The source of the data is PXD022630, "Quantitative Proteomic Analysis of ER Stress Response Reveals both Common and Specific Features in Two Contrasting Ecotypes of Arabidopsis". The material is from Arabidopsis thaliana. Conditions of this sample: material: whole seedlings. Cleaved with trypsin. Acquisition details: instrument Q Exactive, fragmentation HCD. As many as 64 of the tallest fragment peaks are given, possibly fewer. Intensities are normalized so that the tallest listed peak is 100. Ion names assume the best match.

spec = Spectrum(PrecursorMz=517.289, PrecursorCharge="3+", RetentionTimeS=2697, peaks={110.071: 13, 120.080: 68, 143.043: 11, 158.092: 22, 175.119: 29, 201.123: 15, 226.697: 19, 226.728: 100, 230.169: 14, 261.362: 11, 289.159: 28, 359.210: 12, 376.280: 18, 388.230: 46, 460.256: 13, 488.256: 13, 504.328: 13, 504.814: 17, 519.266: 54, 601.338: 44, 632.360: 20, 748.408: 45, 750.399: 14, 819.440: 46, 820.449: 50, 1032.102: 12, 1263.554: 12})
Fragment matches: 175.119 y1, 289.159 y3, 388.230 y4, 519.266 y5, 632.360 y6, 359.210 b1, 488.256 b2, 601.338 b3, 748.408 b4, 819.440 b5, 158.092 y1-NH3, 460.256 a2, 120.080 F immonium, 230.169 cleaved tag
Sequence: [+229.1629]-EEIFAVIMVGGR
Confidence: confident, 99%
PTMs: a TMT 6/10/11-plex tag on the N-terminus; Bond coverage: 10 of 11; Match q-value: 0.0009; Precursor neutral mass: 1548.845 Da; Stretches of unproven order: none